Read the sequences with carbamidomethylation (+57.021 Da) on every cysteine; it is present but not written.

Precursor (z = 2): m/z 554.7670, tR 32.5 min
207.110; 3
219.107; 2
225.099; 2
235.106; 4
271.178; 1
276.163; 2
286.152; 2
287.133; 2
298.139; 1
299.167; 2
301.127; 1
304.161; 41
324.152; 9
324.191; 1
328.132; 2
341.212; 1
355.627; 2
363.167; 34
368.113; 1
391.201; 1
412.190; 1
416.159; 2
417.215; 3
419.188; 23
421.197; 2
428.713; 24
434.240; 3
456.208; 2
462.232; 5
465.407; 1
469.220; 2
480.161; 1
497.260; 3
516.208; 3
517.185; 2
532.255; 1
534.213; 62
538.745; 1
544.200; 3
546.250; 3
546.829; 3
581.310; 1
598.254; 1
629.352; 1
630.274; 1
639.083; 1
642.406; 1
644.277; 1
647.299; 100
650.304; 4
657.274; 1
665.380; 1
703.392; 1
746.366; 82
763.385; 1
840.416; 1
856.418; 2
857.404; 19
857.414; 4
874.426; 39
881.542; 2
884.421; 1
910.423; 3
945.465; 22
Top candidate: YAQVIDDER
P(correct): 99%
Mods: none | Precursor error: -0.2 ppm | Bonds covered: 7 of 8 | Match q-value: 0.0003 | Source protein: Large ribosomal subunit protein uL18 (rplR, B8H4F0) | Location: 40-48 | Species: Caulobacter vibrioides | Observed mass: 1107.519 Da | Cleavage: one end was not made by the enzyme | Residues the ladder does not order: E8-R9
Ion assignments: 647.299: y(5); 746.366: y(6); 534.213: y(4); 304.161: y(2); 874.426: y(7); 363.167: b(3); 428.713: y(7)-H2O 2+; 419.188: y(3); 945.465: y(8); 857.404: y(7)-NH3; 324.152: y(5) 2+; 462.232: b(4); 235.106: b(2); 434.240: a(4); 207.110: a(2); 516.208: y(4)-H2O; 546.250: p-NH3 2+; 856.418: y(7)-H2O; 287.133: y(2)-NH3; 517.185: y(4)-NH3; 286.152: y(2)-H2O; 630.274: y(5)-NH3

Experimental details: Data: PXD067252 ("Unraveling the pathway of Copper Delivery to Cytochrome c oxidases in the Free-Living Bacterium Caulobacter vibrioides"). Biological source: Caulobacter vibrioides NA1000. Enzyme used for proteolysis: trypsin. MS instrument: timsTOF Pro.